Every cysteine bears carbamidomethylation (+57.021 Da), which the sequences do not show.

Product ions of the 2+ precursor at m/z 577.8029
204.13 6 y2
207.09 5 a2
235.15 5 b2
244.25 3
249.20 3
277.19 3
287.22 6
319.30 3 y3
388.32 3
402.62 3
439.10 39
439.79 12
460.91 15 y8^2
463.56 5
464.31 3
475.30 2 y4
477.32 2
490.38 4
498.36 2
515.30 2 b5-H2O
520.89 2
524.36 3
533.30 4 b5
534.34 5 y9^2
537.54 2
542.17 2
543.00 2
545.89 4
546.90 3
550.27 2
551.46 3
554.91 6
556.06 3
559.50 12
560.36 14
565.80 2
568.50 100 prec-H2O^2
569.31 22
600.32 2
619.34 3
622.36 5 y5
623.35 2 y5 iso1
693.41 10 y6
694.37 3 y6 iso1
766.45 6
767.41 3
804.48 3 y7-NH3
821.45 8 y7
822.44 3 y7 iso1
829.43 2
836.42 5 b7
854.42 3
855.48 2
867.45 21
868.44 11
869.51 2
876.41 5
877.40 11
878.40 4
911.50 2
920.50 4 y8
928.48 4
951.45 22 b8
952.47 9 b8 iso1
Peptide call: SFVQAFRDGK (confidence 99%)
Chemical formula: C52H79N15O15
Calculated mass: 1153.5880 Da
Mass error: +2.8 ppm
Intensity explained: 47%
Bond coverage: 8 of 9
Precursor neutral mass: 1153.591 Da
Order taken from the database: G9-K10

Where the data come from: Sample origin: Magallana gigas. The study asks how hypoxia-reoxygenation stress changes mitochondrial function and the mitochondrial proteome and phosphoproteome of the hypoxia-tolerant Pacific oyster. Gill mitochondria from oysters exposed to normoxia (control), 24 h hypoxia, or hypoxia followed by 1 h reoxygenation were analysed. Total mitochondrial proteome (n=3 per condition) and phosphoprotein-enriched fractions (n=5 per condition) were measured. The sample: material: gill mitochondria; extract: phosphoprotein-enriched mitochondrial proteins. Proteolysis was carried out with trypsin. Fragment tolerance: 0.5 m/z.